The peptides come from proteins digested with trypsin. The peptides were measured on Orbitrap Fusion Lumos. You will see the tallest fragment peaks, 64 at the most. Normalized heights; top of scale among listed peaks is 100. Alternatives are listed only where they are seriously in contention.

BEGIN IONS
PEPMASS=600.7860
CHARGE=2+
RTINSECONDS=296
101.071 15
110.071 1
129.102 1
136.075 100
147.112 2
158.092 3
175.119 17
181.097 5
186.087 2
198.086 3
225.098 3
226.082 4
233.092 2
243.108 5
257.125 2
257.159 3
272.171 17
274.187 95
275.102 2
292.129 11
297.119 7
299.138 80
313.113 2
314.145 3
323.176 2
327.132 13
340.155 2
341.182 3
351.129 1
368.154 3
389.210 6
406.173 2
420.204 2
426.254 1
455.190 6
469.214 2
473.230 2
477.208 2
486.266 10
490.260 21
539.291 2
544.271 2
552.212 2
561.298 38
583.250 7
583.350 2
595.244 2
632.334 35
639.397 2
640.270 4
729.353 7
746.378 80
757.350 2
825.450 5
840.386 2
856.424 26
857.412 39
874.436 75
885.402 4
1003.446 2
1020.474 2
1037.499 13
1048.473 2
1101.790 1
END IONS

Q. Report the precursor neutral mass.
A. Take the m/z, subtract 1.00728, multiply what remains by 2, and you get 1199.557 Da.

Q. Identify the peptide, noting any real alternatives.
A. YYQNAATDVR 99%

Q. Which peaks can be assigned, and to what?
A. {"101.071": "imm Q", "136.075": "imm Y", "158.092": "y1-NH3", "175.119": "y1", "186.087": "int. NA", "243.108": "int. QN", "257.125": "int. NAA", "257.159": "y2-NH3", "274.187": "y2", "292.129": "int. YQ", "299.138": "a2", "314.145": "int. QNA", "327.132": "b2", "389.210": "y3", "406.173": "int. YQN", "455.190": "b3", "473.230": "y4-NH3", "477.208": "int. YQNA", "490.260": "y4", "544.271": "y5-NH3", "552.212": "b4-NH3", "561.298": "y5", "632.334": "y6", "640.270": "b5", "729.353": "y7-NH3", "746.378": "y7", "856.424": "y8-H2O", "857.412": "y8-NH3", "874.436": "y8", "1020.474": "y9-NH3", "1037.499": "y9"}